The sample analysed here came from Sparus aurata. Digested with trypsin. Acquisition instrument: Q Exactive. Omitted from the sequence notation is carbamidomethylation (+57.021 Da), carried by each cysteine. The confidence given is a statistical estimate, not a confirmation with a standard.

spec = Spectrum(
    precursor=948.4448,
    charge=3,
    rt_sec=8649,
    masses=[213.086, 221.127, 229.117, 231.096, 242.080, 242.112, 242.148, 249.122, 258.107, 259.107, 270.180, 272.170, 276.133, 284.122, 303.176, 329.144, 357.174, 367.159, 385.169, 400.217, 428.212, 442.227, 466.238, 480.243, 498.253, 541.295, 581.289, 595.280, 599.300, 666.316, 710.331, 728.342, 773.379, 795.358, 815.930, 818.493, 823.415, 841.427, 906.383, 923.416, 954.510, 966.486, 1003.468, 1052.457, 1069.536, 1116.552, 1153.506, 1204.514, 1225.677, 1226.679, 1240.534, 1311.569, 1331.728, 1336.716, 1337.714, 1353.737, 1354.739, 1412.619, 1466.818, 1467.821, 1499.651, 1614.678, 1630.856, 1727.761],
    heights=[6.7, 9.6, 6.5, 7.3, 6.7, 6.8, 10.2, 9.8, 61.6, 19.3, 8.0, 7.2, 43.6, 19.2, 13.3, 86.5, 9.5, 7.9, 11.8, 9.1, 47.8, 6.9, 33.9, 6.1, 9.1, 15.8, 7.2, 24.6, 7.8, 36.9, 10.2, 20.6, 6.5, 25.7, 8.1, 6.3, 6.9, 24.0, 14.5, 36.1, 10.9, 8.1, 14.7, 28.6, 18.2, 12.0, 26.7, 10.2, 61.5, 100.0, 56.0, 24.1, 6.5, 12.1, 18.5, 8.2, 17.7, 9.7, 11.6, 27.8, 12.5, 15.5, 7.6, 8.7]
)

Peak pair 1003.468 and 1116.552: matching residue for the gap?
Gap 113.084: leucine or isoleucine (L/I), residue mass 113.084.

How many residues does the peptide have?
Residues: 25.

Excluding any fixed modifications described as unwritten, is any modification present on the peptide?
No, none.

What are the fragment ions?
y2	303.176
y3	466.238
y4	595.280
y5	666.316
y6	795.358
y7	923.416
y8	1052.457
y9	1153.506
y10	1240.534
y11	1311.569
y12	1412.619
y13	1499.651
y14	1614.678
y15	1727.761
b2	276.133
b7	773.379
b9	1003.468
b10	1116.552
y7-NH3	906.383
b2-NH3	259.107
internal PGE	284.122
internal QEA	329.144
internal PGET	385.169
internal PGETL	498.253
internal PGETLT	599.300

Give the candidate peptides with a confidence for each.
FQPGETLTEILDSTASTEQEAEYQR
Probability: 99%
Alternatives: none